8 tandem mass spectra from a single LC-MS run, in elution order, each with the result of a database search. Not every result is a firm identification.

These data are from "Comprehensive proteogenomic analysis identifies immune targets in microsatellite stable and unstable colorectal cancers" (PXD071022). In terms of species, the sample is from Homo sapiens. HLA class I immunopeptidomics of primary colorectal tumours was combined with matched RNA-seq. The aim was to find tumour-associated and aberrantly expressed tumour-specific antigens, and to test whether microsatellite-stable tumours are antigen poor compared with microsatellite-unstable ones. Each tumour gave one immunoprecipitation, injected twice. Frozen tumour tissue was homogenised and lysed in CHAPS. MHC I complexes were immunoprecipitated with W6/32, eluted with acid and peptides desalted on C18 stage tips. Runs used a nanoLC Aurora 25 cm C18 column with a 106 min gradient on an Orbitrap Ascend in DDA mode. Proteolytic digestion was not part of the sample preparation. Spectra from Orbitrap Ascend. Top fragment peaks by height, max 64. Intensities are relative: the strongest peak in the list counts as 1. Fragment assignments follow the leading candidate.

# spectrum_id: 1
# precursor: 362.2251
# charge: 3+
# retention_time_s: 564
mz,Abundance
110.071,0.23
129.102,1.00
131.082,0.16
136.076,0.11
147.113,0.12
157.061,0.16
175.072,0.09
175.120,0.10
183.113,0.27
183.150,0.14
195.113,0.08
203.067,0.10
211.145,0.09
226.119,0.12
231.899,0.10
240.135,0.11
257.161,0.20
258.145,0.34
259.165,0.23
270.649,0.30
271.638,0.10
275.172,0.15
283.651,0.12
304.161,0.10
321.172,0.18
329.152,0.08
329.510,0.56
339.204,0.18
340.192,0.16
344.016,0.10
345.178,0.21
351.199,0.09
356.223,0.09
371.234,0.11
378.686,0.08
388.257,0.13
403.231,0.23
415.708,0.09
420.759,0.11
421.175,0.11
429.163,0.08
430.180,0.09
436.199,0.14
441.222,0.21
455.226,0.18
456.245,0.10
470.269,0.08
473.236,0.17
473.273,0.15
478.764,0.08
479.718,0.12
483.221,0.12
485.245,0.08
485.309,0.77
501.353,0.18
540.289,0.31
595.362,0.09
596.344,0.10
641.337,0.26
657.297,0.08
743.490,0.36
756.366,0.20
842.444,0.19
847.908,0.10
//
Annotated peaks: 147.11 = y1, 501.35 = y4, 743.49 = y7, 129.10 = y1-H2O, 420.76 = y8-NH3++, 283.65 = b6-H2O++, 356.22 = parent-H2O+++
Match: QVNGGKVVRK [50%]

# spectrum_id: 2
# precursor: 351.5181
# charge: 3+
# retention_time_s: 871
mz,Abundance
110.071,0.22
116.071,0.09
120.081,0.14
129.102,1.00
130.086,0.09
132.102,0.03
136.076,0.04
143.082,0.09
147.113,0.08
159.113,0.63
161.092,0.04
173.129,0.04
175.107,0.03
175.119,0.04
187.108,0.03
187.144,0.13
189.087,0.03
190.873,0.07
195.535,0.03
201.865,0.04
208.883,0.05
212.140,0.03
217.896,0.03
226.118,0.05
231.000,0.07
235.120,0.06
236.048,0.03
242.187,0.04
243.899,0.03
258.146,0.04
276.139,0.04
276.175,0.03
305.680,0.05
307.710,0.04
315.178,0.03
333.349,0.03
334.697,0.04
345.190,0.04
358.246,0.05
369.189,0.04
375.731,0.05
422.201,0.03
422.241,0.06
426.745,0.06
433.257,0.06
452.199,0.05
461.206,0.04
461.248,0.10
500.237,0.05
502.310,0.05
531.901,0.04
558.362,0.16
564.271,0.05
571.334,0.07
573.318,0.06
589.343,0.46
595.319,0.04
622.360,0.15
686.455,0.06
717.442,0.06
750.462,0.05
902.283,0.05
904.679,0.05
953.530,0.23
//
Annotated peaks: nothing assigned
Match: no confident match

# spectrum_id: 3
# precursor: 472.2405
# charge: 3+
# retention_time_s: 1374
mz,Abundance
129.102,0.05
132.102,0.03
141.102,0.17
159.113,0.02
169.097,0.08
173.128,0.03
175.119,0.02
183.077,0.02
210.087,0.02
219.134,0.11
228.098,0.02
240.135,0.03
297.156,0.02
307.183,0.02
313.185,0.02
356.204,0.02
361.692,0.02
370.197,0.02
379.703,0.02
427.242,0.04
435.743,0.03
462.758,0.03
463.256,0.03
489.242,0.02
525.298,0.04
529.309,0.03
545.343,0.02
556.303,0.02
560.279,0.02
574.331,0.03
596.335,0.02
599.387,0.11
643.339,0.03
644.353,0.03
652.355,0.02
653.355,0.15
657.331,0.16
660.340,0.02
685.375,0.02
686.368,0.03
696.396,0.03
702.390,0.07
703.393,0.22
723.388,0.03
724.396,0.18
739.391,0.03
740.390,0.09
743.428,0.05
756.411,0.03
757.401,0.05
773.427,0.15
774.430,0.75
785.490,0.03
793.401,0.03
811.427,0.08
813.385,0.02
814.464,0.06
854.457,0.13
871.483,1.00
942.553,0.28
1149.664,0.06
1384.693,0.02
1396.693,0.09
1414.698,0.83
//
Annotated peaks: nothing assigned
Match: unidentified
A peptide near this m/z would explain some peaks: APAQRAQSL, charge 2, m/z 471.26; its peaks: 132.10 = y1, 169.10 = b2, 219.13 = y2, 240.14 = b3, 574.33 = y5, 702.39 = y6, 723.39 = b7, 773.43 = y7

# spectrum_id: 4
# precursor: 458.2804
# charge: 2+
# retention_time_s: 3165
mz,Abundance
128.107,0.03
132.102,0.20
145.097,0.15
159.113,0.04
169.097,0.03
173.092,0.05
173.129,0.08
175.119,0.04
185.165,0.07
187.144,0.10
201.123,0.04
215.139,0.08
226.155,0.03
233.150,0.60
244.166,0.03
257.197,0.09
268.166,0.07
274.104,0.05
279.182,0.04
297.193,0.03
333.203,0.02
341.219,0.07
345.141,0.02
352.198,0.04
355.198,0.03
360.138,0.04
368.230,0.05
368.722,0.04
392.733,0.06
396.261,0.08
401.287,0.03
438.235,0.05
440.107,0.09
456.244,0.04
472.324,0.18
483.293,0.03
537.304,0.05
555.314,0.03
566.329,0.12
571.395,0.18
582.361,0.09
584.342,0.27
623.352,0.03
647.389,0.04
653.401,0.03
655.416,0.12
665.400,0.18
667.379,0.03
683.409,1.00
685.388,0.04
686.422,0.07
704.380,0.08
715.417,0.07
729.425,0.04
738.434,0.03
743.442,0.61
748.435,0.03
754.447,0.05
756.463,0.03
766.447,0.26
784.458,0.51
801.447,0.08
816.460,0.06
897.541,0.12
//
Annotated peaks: 132.10 = y1, 233.15 = y2, 226.16 = b2, 297.19 = b3, 396.26 = b4, 483.29 = b5, 584.34 = b6, 683.41 = b7, 784.46 = b8, 392.73 = b8++, 215.14 = y2-H2O, 279.18 = b3-H2O, 566.33 = b6-H2O, 665.40 = b7-H2O, 333.20 = b7-H2O++, 766.45 = b8-H2O, 655.42 = a7, 756.46 = a8, 169.10 = internal PA, 173.13 = internal TV-CO, 201.12 = internal TV, 268.17 = internal PAV, 355.20 = internal PAVS, 456.24 = internal PAVST, 555.31 = internal PAVSTV
Match: KPAVSTVTL [98%]
PTMs: none
Formula: C41H74N10O13
Error: +2.8 ppm
Backbone bonds with an ion: 7 of 8

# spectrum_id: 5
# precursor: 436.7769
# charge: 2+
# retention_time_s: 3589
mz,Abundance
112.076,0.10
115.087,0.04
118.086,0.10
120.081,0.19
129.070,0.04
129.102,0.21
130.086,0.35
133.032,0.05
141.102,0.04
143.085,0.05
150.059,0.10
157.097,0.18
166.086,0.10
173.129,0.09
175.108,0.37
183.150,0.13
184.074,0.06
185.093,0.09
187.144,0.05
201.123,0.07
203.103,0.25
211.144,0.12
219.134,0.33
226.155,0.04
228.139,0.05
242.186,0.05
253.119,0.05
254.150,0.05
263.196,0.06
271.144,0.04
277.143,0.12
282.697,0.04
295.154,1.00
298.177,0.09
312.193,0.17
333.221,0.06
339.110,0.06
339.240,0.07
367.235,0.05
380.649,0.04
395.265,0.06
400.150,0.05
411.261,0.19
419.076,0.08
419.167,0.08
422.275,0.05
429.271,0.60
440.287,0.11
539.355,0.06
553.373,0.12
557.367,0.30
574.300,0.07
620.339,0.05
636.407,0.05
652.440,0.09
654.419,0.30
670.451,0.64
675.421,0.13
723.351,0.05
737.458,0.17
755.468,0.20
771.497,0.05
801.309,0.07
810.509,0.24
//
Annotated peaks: 118.09 = y1, 219.13 = y2, 429.27 = y4, 557.37 = y5, 670.45 = y6, 771.50 = y7, 203.10 = b2, 654.42 = b6, 755.47 = b7, 201.12 = y2-H2O, 411.26 = y4-H2O, 539.36 = y5-H2O, 652.44 = y6-H2O, 185.09 = b2-H2O, 298.18 = b3-H2O, 636.41 = b6-H2O, 737.46 = b7-H2O, 175.11 = a2, 183.15 = internal PL-CO, 211.14 = internal PL, 226.16 = internal KP, 242.19 = internal LK, 312.19 = internal PLT, 339.24 = internal LKP, 440.29 = internal TLKP
Match: TTLKPLTV [98%]
PTMs: none
Formula: C40H73N9O12
Error: +1.6 ppm
Backbone bonds with an ion: 6 of 7

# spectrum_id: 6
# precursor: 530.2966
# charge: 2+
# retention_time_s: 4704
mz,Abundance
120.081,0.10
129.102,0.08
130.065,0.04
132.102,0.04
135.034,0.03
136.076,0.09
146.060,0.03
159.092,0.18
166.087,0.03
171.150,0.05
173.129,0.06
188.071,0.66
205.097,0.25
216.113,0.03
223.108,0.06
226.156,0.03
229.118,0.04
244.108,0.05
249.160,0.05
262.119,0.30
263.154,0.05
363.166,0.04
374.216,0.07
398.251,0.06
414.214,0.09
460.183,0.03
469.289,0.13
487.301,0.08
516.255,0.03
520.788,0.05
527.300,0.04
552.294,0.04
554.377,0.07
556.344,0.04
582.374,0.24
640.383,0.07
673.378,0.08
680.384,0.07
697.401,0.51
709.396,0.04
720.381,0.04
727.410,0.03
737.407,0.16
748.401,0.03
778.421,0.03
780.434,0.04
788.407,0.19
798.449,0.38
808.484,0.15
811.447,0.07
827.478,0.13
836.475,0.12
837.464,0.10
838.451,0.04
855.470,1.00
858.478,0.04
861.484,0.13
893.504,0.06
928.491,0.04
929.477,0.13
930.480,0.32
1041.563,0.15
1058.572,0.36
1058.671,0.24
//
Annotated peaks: 132.10 = y1, 414.21 = b3, 527.30 = b4, 640.38 = b5, 727.41 = b6, 928.49 = b8, 229.12 = y2-NH3, 929.48 = y8-NH3, 249.16 = a2, 136.08 = imm. Y
Match: LYHIISSNL [80%]
Likely co-fragmented peptide: RLQALDTGW, charge 2, m/z 530.28; its peaks: 205.10 = y1, 262.12 = y2, 363.17 = y3, 398.25 = b3, 469.29 = b4, 582.37 = b5, 697.40 = b6, 798.45 = b7, 855.47 = b8

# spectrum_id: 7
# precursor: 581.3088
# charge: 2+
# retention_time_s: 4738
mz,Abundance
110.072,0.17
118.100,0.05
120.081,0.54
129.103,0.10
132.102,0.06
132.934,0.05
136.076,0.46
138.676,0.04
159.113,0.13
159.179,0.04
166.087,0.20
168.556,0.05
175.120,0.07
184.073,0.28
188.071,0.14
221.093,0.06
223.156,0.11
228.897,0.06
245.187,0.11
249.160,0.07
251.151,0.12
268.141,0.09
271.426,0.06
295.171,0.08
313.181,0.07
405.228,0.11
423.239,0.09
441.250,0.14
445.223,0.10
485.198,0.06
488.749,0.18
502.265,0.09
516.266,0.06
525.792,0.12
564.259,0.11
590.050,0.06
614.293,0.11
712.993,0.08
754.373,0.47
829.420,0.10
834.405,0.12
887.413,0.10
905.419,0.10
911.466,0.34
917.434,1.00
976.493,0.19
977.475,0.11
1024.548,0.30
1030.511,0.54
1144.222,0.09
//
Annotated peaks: 132.10 = y1, 245.19 = y2, 911.47 = y7, 1024.55 = y8, 251.15 = b2, 754.37 = b6, 917.43 = b7, 1030.51 = b8, 223.16 = a2, 110.07 = imm. H, 136.08 = imm. Y
Match: HLDRTMYLL [85%]
PTMs: none
Formula: C52H84N14O14S
Error: +1.6 ppm
Backbone bonds with an ion: 5 of 8

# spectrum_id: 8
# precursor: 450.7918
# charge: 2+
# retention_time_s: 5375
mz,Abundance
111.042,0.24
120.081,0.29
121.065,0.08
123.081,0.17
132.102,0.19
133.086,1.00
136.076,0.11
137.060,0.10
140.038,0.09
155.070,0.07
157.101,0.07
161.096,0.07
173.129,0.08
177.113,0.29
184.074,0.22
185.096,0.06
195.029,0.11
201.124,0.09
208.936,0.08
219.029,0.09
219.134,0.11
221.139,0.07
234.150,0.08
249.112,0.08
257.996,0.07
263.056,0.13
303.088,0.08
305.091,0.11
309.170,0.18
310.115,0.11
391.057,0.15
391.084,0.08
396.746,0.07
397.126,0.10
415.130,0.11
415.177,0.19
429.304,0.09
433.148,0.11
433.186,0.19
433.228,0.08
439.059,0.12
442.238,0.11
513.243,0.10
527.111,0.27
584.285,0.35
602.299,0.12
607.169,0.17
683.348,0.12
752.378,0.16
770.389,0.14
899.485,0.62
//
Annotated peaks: nothing assigned
Match: no reliable match